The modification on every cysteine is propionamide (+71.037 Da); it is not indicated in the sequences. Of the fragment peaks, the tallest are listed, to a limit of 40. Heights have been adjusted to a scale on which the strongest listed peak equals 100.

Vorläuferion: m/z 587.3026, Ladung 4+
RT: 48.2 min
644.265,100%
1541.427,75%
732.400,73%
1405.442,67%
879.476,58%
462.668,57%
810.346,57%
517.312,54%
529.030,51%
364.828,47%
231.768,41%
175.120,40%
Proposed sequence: NREEDPSLLWQVFGSATGLAR, high
Mods: none
Molecular formula: C103H160N30O33
Calculated monoisotopic mass: 2345.1764 Da
Mass error: +2.1 ppm
Share of listed intensity explained: 53%
Bond coverage: 5 of 20
Source protein: Voltage-dependent calcium channel subunit alpha-2/delta-1 (CACNA2D1, P54289)
Species: Homo sapiens
Precursor neutral mass: 2345.181 Da
Order not fixed by the main ion series: N1-D5, P6-V12, G14-A16, T17-A20
Annotation:
  175.120 y_1
  517.312 y_5
  644.265 b_5
  732.400 y_8
  810.346 b_7-H2O
  879.476 y_9

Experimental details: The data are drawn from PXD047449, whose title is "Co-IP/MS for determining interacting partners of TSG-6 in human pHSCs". The biological source of the sample is Homo sapiens. Conditions of this sample: material: primary hepatic stellate cells; treatment: vehicle (PBS); time: 1 h; extract: anti-His tag co-immunoprecipitation. The protease here was trypsin. Instrument = Orbitrap Fusion; fragmentation = HCD.